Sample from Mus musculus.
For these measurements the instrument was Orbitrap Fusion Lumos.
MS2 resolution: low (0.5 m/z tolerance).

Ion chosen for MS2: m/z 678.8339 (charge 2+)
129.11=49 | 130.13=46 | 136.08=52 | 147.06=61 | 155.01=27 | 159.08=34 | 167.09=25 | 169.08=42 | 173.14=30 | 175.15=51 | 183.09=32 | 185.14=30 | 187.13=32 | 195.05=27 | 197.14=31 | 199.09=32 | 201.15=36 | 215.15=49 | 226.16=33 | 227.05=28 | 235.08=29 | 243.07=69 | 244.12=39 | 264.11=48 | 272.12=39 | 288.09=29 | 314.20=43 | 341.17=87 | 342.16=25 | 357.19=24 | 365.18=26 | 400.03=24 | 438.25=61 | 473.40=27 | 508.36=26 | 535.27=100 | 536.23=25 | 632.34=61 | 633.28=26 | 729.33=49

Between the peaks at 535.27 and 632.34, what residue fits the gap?
That is a gap of 97.07, so it matches proline (P) (residue mass 97.05).

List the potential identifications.
  LEAFS(ph)PPPPPPK (very high, 99%)

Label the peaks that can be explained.
y5 535.27 | y3 341.17 | b2 243.07 | y6 632.34 | y1 147.06 | y4 438.25 | y7 729.33 | y1-H2O 129.11 | a2 215.15 | b3 314.20 | y2 244.12 | y9-H3PO4 2+ 473.40 | y7 2+ 365.18 | y6 isotope 633.28 | y5 isotope 536.23

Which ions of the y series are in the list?
y1, y2, y3, y4, y5, y6 and y7.

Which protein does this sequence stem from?
Inactive tyrosine-protein kinase PRAG1 (Prag1, Q571I4), residues 683 to 694.

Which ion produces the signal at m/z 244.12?
That's y2 at m/z 244.12, in other words the last 2 residues (PK), charge 1+.

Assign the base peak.
m/z: 535.27 | Ion: y5 | Description: the last 5 residues (PPPPK), charge 1+